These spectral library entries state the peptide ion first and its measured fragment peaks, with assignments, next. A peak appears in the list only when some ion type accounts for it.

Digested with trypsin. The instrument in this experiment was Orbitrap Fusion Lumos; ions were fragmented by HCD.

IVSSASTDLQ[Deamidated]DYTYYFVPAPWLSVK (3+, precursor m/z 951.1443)
120.081 26 imm. F
129.102 4 y1-H2O
136.076 100 imm. Y
141.102 6 internal PA-CO
147.113 4 y1
159.092 4 imm. W
169.097 6 internal PA
185.165 19 a2
201.124 4 internal LS
213.160 13 b2
256.145 6 internal PW-CO
283.144 9 internal YF-CO
284.140 15 internal PW
299.140 6 internal YY-CO
300.191 5 b3
311.139 6 internal YF
327.134 5 internal YY
333.214 7 y3
365.218 4 y6(2+)
397.223 13 internal PWL
440.251 3 b5-H2O
446.298 8 y4
449.265 4 y8(2+)
452.231 11 internal PAPW
484.254 6 internal PWLS
565.315 10 internal PAPWL
632.378 4 y5
652.345 5 internal PAPWLS
729.430 38 y6
761.370 5 b8
800.466 9 y7
897.520 97 y8
996.588 16 y9
1003.494 6 b10
1118.523 8 b11
1143.658 12 y10
1263.572 3 b12-H2O
1306.722 7 y11
1364.625 12 b13-H2O
Confidence: 0.95